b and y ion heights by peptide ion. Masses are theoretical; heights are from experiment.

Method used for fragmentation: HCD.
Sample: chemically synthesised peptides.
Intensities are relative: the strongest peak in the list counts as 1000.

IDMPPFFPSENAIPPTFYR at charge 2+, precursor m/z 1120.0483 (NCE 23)
175.119   14 y1
338.182   16 y2
360.159   5 b3
457.212   17 b4
485.251   18 y3
554.264   6 b5
683.351   23 y5
701.333   40 b6
769.886   4 y13^2
780.404   1000 y6
848.401   232 b7
893.488   18 y7
940.473   584 y16^2
945.454   4 b8
964.525   4 y8
1005.993   98 y17^2
1063.506   11 y18^2
1078.568   18 y9
1161.529   10 b10
1275.571   5 b11
1294.643   11 y11
1346.609   25 b12
1391.695   194 y12
1459.693   342 b13
1538.764   25 y13
1782.885   5 y15

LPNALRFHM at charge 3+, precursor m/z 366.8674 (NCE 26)
150.058   95 y1
211.144   11 b2
287.117   36 y2
387.708   25 y6^2
396.224   33 b4
434.186   14 y3
444.729   199 y7^2
493.255   1000 y8^2
590.287   35 y4
703.371   58 y5
774.408   156 y6
888.451   196 y7

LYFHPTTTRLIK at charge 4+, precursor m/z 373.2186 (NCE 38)
147.113   713 y1
187.144   65 y3^2
260.197   246 y2
277.155   47 b2
366.242   52 y6^2
465.293   217 y8^2
529.382   56 y4
630.430   278 y5
731.477   686 y6
832.525   1000 y7
929.578   658 y8

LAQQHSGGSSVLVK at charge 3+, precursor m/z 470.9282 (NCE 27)
147.113   147 y1
185.128   257 b2
246.181   56 y2
289.656   16 b5^2
313.187   19 b3
333.172   28 b6^2
359.265   23 y3
477.225   15 b10^2
485.769   115 y10^2
526.760   40 b11^2
545.366   17 y5
549.799   84 y11^2
578.305   26 b5
583.302   33 b12^2
613.828   477 y12^2
649.347   1000 y13^2
746.441   52 y8
833.473   58 y9
970.532   38 y10
1052.512   31 b11

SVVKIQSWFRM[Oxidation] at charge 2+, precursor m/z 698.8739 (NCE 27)
166.053   437 y1
187.108   367 b2
286.176   265 b3
414.271   109 b4
469.223   215 y3
527.355   490 b5
556.289   580 y8^2
605.824   787 y9^2
616.351   228 b10^2
655.302   131 y4
655.414   155 b6
742.334   423 y5
870.393   939 y6
928.525   109 b8
983.477   1000 y7
1111.572   290 y8

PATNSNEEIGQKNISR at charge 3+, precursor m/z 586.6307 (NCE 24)
169.097   49 b2
175.119   6 y1
262.151   4 y2
270.145   12 b3
384.188   5 b4
401.730   6 y7^2
458.272   28 y8^2
489.278   9 y4
522.793   7 y9^2
587.315   1000 y10^2
644.336   7 y11^2
687.852   19 y12^2
744.874   35 y13^2
795.398   141 y14^2
802.453   13 y7
830.916   67 y15^2
843.348   11 b8

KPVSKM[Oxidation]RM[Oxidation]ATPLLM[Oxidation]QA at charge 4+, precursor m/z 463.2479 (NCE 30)
218.114   102 y2
226.155   21 b2
325.223   29 b3
365.149   40 y3
388.207   60 b10^3
420.558   212 b11^3
458.253   334 b12^3
495.948   105 b13^3
509.256   25 y13^3
540.350   25 b5
544.959   49 b14^3
581.807   158 b10^2
582.299   92 y10^2
630.334   40 b11^2
686.876   1000 b12^2
687.386   771 b6
688.370   150 y6
743.418   385 b13^2

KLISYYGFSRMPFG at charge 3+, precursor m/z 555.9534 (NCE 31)
223.108   797 y2
320.160   309 y3
605.366   1000 b5
608.330   934 b10^2
673.850   628 b11^2
694.334   783 y6
825.451   436 b7
841.403   479 y7
898.424   964 y8

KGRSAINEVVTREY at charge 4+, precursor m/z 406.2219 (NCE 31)
182.081   64 y1
250.651   16 b5^2
284.640   8 y4^2
286.159   7 b8^3
307.193   79 b6^2
311.124   11 y2
334.174   25 y5^2
364.214   461 b7^2
383.708   18 y6^2
428.735   1000 b8^2
467.225   72 y3
478.270   121 b9^2
500.294   36 b5
568.273   734 y4
597.312   31 y10^2
613.378   90 b6
667.341   868 y5
727.421   85 b7
766.409   26 y6
856.464   72 b8
955.532   4 b9

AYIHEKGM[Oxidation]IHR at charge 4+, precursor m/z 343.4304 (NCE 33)
156.593   94 y2^2
175.119   1000 y1
213.135   59 y3^2
312.178   606 y2
315.163   44 y5^2
341.843   426 y8^3
379.211   196 y6^2
425.262   341 y3
443.732   68 y7^2
512.261   288 y8^2
629.319   237 y5
757.414   187 y6
886.456   102 y7

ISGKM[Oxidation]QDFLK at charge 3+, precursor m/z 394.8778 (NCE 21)
147.113   24 y1
201.123   36 b2
260.197   9 y2
407.265   27 y3
462.218   3 b8^2
463.244   21 y7^2
491.755   222 y8^2
522.292   6 y4
535.271   1000 y9^2
650.351   9 y5
797.386   29 y6
923.429   20 b8

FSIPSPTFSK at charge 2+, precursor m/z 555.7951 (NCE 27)
147.113   5 y1
234.145   2 y2
235.108   142 b2
333.676   2 y6^2
348.192   13 b3
381.213   8 y3
382.203   223 y7^2
438.745   96 y8^2
482.261   2 y4
579.314   98 y5
666.346   48 y6
763.398   1000 y7
876.483   55 y8
963.515   38 y9

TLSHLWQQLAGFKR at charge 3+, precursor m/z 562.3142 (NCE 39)
175.119   468 y1
215.139   152 b2
225.645   23 y3^2
254.156   67 y4^2
289.674   115 y5^2
302.171   14 b3
303.214   82 y2
346.216   21 y6^2
369.700   38 b6^2
433.730   77 b7^2
439.230   142 b4
450.282   71 y3
497.759   14 b8^2
507.304   521 y4
552.314   233 b5
578.341   1000 y5
623.856   11 y10^2
691.425   387 y6
735.902   33 y12^2
738.393   134 b6
819.484   170 y7
866.452   133 b7
947.542   68 y8
994.510   101 b8
1133.621   87 y9
1246.705   57 y10